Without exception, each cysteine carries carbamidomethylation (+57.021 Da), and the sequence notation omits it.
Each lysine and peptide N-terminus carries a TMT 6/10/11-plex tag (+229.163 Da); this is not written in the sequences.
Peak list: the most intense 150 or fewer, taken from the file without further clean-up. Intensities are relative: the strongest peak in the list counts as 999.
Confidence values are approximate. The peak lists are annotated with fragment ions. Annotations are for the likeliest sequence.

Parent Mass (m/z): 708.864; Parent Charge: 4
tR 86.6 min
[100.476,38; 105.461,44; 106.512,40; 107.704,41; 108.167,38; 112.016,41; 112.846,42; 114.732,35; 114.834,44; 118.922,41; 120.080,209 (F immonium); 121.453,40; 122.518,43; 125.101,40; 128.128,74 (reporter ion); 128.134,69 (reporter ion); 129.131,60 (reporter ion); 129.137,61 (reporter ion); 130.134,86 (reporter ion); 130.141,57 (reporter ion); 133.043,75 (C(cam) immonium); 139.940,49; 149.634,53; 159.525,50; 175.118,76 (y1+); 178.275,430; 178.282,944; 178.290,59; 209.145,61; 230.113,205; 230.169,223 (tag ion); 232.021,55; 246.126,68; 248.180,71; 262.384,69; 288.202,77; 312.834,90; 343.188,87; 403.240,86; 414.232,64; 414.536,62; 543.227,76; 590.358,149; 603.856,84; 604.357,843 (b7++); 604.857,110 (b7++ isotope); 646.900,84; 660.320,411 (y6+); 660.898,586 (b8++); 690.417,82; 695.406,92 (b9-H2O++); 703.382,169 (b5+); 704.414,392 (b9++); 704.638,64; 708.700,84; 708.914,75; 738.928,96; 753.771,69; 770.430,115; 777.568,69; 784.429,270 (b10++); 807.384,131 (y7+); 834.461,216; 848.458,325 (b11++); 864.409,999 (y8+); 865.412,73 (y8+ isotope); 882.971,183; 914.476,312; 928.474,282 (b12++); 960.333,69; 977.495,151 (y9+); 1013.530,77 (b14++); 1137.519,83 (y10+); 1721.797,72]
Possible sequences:
1) LSESGFKLSCQCLGFGSGHFR (0.99)
PTMs: only the fixed ones
Formula: C119[13C]8H196N32[15N]2O35S2
Monoisotopic mass: 2831.4253 Da
Share of listed intensity explained: 54%
Backbone bonds with an ion: 11 of 20
Precursor neutral mass: 2831.427 Da
Order not fixed by the main ion series: L1-G5, F6-K7, G16-F20

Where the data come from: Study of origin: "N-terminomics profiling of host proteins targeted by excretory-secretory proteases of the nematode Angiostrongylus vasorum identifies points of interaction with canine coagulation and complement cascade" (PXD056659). The study's record names Canis lupus familiaris and Angiostrongylus vasorum. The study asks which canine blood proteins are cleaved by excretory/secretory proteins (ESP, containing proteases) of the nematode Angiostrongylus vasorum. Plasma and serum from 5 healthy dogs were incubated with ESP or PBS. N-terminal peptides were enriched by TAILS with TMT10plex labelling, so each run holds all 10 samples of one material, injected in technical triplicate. Sample conditions: material: serum; health: healthy; tmt channels: Angiostrongylus vasorum ESP-treated and PBS control, 5 dogs each; extract: post-polymer N-terminal peptides (TAILS). Digestion of the proteins employed trypsin. The measurements used Orbitrap Fusion Lumos as the mass spectrometer and HCD for fragmentation.